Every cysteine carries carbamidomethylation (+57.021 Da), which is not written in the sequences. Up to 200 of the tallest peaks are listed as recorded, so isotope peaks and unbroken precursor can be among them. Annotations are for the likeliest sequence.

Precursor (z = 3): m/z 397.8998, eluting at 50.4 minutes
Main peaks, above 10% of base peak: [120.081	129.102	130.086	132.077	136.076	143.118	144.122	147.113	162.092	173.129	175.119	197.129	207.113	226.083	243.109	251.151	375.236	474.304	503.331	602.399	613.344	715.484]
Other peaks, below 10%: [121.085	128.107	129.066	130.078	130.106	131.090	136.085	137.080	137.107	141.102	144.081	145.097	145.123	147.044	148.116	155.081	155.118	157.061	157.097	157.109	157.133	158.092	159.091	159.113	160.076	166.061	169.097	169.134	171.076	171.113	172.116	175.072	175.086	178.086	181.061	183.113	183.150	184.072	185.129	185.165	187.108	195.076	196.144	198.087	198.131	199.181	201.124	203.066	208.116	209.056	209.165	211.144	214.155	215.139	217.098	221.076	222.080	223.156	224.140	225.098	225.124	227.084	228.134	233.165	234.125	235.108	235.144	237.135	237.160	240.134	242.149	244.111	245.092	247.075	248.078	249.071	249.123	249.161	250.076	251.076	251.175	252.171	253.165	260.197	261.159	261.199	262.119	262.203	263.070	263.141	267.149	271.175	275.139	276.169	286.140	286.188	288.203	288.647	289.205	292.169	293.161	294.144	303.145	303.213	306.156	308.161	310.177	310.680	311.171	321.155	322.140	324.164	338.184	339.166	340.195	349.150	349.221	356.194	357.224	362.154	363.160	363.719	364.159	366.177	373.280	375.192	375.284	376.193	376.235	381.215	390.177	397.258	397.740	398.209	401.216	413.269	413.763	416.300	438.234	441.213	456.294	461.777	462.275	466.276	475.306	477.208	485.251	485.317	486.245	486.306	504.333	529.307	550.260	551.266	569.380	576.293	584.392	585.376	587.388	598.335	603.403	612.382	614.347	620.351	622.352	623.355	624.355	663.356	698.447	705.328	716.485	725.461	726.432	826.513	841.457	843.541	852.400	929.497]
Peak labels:
147.11	y1 +K
303.21	y2 +R
416.30	y3 +L
503.33	y4 +S
252.17	y4++
602.40	y5 +V
715.48	y6 +L
843.54	y7 +Q
235.11	b2 +SF
349.15	b3 +N
477.21	b4 +Q
129.10	y1-H2O
130.09	y1-NH3
286.19	y2-NH3
485.32	y4-H2O
486.31	y4-NH3
584.39	y5-H2O
585.38	y5-NH3
698.45	y6-NH3
826.51	y7-NH3
413.27	y7-H2O++
413.76	y7-NH3++
217.10	b2-H2O
207.11	a2
321.16	a3
356.19	int NQL
357.22	int SLR
390.18	int FNQ
456.29	int VSLR
120.08	immonium F
121.09	immonium F M+1
130.11	y1-H2O M+1
131.09	y1-NH3 M+1
148.12	y1 M+1
208.12	a2 M+1
504.33	y4 M+1
603.40	y5 M+1
716.49	y6 M+1
Interpretation: SFNQLVSLRK
Estimated confidence: 99%
Close rivals: none found
Modified residues: none
Molecular formula: C53H90N16O15
Calculated monoisotopic mass: 1190.6772 Da
Explained intensity: 42%
Bonds covered: 8 of 9
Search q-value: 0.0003
Measured neutral mass: 1190.678 Da

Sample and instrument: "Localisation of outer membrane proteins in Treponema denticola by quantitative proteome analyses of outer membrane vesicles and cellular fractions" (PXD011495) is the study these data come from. The sample was sourced from Treponema denticola ATCC 35405. Conditions of this sample: strain: ATCC 35405. Enzyme used for proteolysis: trypsin. The instrument in this experiment was Q Exactive; ions were fragmented by HCD.